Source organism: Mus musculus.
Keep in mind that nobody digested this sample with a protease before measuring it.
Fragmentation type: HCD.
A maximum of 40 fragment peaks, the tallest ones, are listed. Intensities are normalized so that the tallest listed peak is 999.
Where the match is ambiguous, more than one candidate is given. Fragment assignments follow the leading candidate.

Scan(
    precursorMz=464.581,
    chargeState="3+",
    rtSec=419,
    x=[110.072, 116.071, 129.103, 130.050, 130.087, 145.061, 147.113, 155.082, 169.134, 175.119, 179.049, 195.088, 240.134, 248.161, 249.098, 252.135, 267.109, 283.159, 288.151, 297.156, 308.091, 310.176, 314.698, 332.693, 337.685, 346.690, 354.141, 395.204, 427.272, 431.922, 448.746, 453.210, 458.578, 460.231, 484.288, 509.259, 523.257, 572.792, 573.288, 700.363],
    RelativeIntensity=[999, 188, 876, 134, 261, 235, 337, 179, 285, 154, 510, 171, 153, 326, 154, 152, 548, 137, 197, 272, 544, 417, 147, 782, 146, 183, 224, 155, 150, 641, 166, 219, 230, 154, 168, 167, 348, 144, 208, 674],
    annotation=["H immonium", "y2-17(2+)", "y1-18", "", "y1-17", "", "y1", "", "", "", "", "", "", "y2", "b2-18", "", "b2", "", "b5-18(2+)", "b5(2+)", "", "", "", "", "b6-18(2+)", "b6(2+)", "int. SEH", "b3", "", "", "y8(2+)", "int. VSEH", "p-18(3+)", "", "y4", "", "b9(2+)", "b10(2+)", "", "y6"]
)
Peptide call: HEKTPVSEHVTK - 0.99
Modifications: none
Chemical formula: C60H98N18O20
Bonds covered: 9 of 11
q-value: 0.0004
From protein: Albumin (Alb, P07724)
Protein positions: 488-499
Neutral mass: 1390.721 Da